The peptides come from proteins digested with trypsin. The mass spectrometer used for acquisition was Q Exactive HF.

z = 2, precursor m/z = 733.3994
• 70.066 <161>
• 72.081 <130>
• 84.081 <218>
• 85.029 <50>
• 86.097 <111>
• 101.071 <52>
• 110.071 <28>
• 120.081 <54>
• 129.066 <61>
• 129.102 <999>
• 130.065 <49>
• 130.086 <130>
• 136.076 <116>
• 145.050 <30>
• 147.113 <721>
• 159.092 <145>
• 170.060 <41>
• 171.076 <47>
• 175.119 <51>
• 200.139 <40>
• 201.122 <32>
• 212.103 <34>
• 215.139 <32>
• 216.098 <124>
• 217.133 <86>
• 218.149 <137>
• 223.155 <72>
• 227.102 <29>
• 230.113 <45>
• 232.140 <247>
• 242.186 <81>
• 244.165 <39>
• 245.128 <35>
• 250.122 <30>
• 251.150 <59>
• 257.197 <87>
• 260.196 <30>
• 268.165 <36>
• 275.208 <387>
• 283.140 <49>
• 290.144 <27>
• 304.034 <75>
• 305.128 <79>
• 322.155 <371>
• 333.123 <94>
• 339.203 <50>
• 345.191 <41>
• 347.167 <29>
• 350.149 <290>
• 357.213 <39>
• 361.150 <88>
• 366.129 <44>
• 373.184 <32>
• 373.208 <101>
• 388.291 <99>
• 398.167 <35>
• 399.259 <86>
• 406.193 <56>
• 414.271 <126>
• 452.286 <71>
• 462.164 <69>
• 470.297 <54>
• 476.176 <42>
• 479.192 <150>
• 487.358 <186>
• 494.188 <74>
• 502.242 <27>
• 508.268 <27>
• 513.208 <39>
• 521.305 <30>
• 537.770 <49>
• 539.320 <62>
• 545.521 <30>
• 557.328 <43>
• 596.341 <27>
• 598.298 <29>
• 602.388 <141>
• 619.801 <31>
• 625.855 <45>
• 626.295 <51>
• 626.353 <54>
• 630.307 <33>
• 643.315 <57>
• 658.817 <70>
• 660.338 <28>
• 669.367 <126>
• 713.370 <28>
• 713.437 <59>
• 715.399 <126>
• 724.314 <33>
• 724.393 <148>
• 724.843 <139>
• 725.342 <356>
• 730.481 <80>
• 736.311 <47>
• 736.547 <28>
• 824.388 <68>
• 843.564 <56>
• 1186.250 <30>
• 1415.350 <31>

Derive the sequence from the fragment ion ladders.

Neutral mass 1464.784 Da (precursor m/z 733.3994, 2+).

y ladder as read from the C-terminus, with water plus a proton (19.018) as the base:
y1 147.113: +128.095 = K
y2 275.208: +128.095 = K
y3 388.291: +113.083 = L/I
y4 487.358: +99.067 = V
y5 602.388: +115.030 = D
y6 730.481: +128.093 = K
y7 843.564: +113.083 = L/I
MH+ exceeds the last y ion by 622.23, corresponding to an unread stretch

In the b series, reading runs from the N-terminus and begins at a proton (1.007):
b? 129.066: +128.059 = a gap consistent with Q, or A + G
b? 216.098: +87.032 = S
b? 494.188: +278.090 = a gap consistent with D + Y, or F + M, or M + M(+15.99)
b? 736.311: +242.123 = a gap consistent with E + L/I, or K + N

b 494.188 plus y 843.564 differs from the neutral mass plus two protons by 129.05 = E

So far the sequence reads [gap 128.059]S[gap 278.090]ELKDVLKK, with masses in place of the unread parts. L = Leu or Ile.

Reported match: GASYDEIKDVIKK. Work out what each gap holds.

GA weighs 128.059, for the gap of 128.059.
YD weighs 278.090, for the gap of 278.090.
Peptide mass: 1464.782 Da (calculated).

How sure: 0.99
Identified fragments:
* 72.081 = Imm-V
* 84.081 = Imm-K-NH3
* 86.097 = Imm-L/I
* 101.071 = a2
* 129.066 = b2
* 129.102 = y1-H2O
* 130.086 = y1-NH3
* 136.076 = Imm-Y
* 147.113 = y1
* 216.098 = b3
* 257.197 = y2-H2O
* 275.208 = y2
* 357.213 = int(IKD)
* 361.150 = b4-H2O
* 366.129 = int(SYD)
* 388.291 = y3
* 476.176 = b5-H2O
* 487.358 = y4
* 494.188 = b5
* 602.388 = y5
* 625.855 = y10 2+
* 626.353 = y10 2+ 13C
* 660.338 = b12 2+
* 669.367 = y11 2+
* 724.393 = parent-H2O 2+
* 730.481 = y6
* 736.311 = b7
* 843.564 = y7